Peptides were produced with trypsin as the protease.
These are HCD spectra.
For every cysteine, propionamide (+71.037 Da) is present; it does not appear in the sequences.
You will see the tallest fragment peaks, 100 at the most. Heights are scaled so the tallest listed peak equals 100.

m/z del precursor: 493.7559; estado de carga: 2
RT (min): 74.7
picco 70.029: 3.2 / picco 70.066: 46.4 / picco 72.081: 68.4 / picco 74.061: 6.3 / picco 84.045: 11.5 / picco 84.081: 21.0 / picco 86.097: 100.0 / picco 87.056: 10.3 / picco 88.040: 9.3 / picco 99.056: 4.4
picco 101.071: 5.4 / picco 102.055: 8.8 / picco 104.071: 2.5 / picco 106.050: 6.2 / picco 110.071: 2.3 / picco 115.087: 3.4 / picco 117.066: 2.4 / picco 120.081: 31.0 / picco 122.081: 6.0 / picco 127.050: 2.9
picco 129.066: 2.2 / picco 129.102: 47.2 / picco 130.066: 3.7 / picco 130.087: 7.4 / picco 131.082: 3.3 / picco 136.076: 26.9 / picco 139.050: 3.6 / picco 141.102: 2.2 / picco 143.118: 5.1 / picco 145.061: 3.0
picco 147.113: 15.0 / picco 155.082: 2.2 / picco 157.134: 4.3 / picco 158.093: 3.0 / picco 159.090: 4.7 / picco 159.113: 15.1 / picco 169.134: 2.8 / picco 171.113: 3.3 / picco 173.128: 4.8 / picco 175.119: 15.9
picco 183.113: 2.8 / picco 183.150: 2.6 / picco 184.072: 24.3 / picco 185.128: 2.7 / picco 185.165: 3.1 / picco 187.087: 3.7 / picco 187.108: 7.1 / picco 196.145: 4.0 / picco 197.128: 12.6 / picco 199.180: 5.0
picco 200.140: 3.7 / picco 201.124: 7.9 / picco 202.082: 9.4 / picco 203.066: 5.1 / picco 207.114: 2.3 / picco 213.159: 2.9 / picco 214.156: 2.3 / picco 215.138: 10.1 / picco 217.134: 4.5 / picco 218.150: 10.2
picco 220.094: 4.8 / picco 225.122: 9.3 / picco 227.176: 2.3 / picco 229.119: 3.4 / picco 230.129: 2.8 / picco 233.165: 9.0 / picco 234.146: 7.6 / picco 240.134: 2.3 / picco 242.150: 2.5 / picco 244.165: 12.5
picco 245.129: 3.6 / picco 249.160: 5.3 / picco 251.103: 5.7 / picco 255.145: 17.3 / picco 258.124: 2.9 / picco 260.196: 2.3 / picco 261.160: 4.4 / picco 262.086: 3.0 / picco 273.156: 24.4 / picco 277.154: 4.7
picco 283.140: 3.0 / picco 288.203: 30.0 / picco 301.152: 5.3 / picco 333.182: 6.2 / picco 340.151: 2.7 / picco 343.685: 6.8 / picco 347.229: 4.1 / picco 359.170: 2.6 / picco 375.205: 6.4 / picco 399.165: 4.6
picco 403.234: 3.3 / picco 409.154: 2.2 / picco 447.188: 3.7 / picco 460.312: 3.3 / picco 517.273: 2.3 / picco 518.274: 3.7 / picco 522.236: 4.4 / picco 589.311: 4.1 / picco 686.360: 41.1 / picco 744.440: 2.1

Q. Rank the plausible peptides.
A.
1) GSGVPWDLR - 0.99

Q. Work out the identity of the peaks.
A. 175.119 [y1 +R] | 288.203 [y2 +L] | 403.234 [y3 +D] | 589.311 [y4 +W] | 686.360 [y5 +P] | 343.685 [y5++] | 145.061 [b2 +GS] | 202.082 [b3 +G] | 301.152 [b4 +V] | 158.093 [y1-NH3] | 127.050 [b2-H2O] | 184.072 [b3-H2O] | 283.140 [b4-H2O] | 117.066 [a2] | 273.156 [a4] | 169.134 [int VP-CO] | 197.128 [int VP] | 201.124 [int DL-CO] | 229.119 [int DL] | 399.165 [int PWD] | 70.066 [immonium P] | 72.081 [immonium V] | 86.097 [immonium L/I] | 88.040 [immonium D] | 159.090 [immonium W]

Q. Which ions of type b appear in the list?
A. b2, b3 and b4.